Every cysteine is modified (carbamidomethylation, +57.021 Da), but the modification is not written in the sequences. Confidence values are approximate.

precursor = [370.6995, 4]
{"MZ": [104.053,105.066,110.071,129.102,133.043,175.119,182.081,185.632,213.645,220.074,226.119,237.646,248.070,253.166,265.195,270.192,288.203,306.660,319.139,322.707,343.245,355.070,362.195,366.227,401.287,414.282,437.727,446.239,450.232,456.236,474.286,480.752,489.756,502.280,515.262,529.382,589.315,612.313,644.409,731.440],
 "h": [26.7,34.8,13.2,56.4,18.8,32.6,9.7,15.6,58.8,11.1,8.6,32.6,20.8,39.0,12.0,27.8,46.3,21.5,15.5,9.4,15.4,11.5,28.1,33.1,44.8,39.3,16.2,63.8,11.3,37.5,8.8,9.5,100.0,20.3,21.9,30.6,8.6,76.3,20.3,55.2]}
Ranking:
- LRTMSCSDKILR | 99%
Modifications: only the fixed ones | Calculated monoisotopic mass: 1478.7698 Da | Precursor mass error: -0.6 ppm | Backbone bonds with an ion: 10 of 11 | Taxon: Homo sapiens | Residues whose order the peaks leave open: T3-M4
What each peak is:
- 104.053: imm M
- 133.043: imm C(cam)
- 175.119: y1
- 220.074: internal-SC-28
- 248.070: internal-SC
- 253.166: b2-17
- 265.195: y4(2+)
- 270.192: b2
- 288.203: y2
- 322.707: y5(2+)
- 343.245: a3
- 366.227: y6(2+)
- 401.287: y3
- 437.727: y7-17(2+)
- 446.239: y7(2+)
- 456.236: y11(3+)
- 474.286: a4
- 480.752: y8-18(2+)
- 489.756: y8(2+)
- 502.280: b4
- 529.382: y4
- 589.315: b5
- 644.409: y5
- 731.440: y6

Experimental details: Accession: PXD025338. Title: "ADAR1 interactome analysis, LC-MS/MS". Derived from Homo sapiens. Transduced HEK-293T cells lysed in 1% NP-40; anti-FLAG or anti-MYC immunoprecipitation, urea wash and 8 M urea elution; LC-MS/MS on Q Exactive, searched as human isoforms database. Recorded for this sample: strain: HEK-293T; material: cells. The proteins were cleaved with trypsin. These are HCD spectra acquired on Q Exactive.